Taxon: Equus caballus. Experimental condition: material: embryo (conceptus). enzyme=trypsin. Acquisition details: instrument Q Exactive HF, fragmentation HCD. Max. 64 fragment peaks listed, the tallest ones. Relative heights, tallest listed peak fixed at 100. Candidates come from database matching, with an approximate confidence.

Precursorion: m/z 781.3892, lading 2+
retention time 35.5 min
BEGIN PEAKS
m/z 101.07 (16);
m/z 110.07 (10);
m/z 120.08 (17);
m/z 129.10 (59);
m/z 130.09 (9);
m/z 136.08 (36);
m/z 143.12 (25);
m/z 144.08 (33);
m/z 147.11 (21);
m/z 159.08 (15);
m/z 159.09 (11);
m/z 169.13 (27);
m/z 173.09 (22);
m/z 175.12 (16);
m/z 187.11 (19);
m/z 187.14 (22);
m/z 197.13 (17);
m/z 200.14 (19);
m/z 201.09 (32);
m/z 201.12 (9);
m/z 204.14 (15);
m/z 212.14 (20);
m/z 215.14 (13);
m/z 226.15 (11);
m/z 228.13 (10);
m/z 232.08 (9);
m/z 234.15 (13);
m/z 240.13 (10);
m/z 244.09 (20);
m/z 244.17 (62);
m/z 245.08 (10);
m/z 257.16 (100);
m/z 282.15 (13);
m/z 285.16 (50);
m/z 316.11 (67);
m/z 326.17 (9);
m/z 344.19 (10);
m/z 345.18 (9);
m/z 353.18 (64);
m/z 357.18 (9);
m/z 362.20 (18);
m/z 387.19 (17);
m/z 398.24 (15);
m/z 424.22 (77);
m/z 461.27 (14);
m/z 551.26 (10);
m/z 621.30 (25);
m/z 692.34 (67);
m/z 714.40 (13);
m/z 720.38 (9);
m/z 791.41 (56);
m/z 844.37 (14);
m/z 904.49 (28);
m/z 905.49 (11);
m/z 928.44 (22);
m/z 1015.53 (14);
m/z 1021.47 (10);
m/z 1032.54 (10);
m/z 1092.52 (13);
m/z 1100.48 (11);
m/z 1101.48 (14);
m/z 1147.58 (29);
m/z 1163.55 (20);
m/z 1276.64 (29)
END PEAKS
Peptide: AEDVDQLVAC[Carbamidomethyl]VQSK, 0.90
Calculated mass: 1560.7454 Da
Mass error: +11.8 ppm
Backbone bonds with an ion: 11 of 13
Precursor neutral mass: 1560.764 Da
Labelled peaks: {"y6": 692.34, "b3": 316.11, "y1-H2O": 129.10, "y7": 791.41, "b2": 201.09, "y10": 1147.58, "y8": 904.49, "y5": 621.30, "a2": 173.09, "y1": 147.11, "y3": 362.20, "imm Q": 101.07, "y4": 461.27, "b10": 1101.48, "y9-NH3": 1015.53, "y2": 234.15, "y3-H2O": 344.19, "y3-NH3": 345.18, "y1-NH3": 130.09, "int DQL": 357.18}